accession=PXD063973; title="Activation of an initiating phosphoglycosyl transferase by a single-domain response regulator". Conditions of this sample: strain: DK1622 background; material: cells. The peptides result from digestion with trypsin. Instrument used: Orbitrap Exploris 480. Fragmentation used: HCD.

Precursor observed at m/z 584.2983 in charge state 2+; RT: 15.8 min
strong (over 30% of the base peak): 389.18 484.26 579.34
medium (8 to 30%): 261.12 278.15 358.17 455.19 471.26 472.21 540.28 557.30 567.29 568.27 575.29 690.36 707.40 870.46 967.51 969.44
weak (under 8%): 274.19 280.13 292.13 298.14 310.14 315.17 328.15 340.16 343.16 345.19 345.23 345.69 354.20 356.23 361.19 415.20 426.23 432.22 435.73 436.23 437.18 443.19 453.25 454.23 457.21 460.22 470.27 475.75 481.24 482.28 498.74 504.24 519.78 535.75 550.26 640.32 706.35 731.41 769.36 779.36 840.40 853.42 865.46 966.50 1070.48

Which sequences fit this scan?
- EAPYQPHAVR 0.99

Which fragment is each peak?
m/z 261.12: int(PY)
m/z 274.19: y2
m/z 280.13: b3-18
m/z 292.13: int(YQ)
m/z 298.14: b3
m/z 345.69: y6-17^2+
m/z 354.20: y6^2+
m/z 389.18: int(PYQ)
m/z 435.73: y7^2+
m/z 443.19: b4-18
m/z 460.22: int(APYQ)
m/z 475.75: y8-17^2+
m/z 482.28: y4
m/z 484.26: y8^2+
m/z 519.78: y9^2+
m/z 575.29: prec-18^2+
m/z 579.34: y5
m/z 707.40: y6
m/z 853.42: y7-17
m/z 870.46: y7
m/z 967.51: y8

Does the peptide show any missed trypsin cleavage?
No, none.

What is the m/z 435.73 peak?
You are looking at y7^2+ at m/z 435.73, which corresponds to the last 7 residues (YQPHAVR), charge 2+.